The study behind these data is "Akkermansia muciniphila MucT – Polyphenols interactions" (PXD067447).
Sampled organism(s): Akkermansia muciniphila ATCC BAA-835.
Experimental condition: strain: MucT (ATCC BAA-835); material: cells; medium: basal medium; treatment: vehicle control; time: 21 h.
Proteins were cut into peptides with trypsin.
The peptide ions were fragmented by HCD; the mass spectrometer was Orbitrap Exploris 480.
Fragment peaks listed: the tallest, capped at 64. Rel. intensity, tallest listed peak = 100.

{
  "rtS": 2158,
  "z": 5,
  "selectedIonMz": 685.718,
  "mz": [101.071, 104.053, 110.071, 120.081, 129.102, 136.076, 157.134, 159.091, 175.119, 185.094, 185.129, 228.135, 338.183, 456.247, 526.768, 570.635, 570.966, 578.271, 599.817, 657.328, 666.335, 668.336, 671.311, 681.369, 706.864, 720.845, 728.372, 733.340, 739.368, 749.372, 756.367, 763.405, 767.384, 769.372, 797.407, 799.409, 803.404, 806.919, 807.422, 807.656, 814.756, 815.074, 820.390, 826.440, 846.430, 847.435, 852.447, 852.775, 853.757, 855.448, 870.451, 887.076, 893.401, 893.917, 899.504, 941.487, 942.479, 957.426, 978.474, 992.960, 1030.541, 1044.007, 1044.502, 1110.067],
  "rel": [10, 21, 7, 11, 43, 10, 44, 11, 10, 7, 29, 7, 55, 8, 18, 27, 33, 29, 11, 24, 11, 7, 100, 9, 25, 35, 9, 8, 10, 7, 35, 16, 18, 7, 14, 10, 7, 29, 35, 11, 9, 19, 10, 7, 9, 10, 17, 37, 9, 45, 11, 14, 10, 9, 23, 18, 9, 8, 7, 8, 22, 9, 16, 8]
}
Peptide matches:
1. KHWDVTPDDAKTMMEQAVWCPANREYFR, 0.90
PTMs: none; Molecular formula: C151H222N42O44S3; Intensity explained: 33%; Bonds covered: 9 of 27; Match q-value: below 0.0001; Protein match: L-fucose isomerase (fucI, B2UN39); Species: Akkermansia muciniphila; Stretches of unproven order: K1-V5, P7-E15, P21-F27
Fragment ions: 101.071 -> Imm-Q | 104.053 -> Imm-M | 110.071 -> Imm-H | 120.081 -> Imm-F | 136.076 -> Imm-Y | 159.091 -> Imm-W | 175.119 -> y1 | 526.768 -> y8^2+ | 578.271 -> y9^2+ | 666.335 -> b5 | 671.311 -> y10^2+ | 720.845 -> y11^2+ | 749.372 -> b6-18 | 756.367 -> y12^2+ | 767.384 -> b6 | 820.390 -> y13^2+ | 846.430 -> b7-18 | 847.435 -> b7-18 isotope | 893.401 -> b15^2+ | 957.426 -> b16^2+
Looks chimeric with: ALLNLKMDMPSLVDEKAAAFKDYR [z=4] - 185.129 -> b2 | 338.183 -> y2 | 728.372 -> y5 | 799.409 -> y6 | 870.451 -> y7 | 899.504 -> b8 | 941.487 -> y8 | 1030.541 -> b9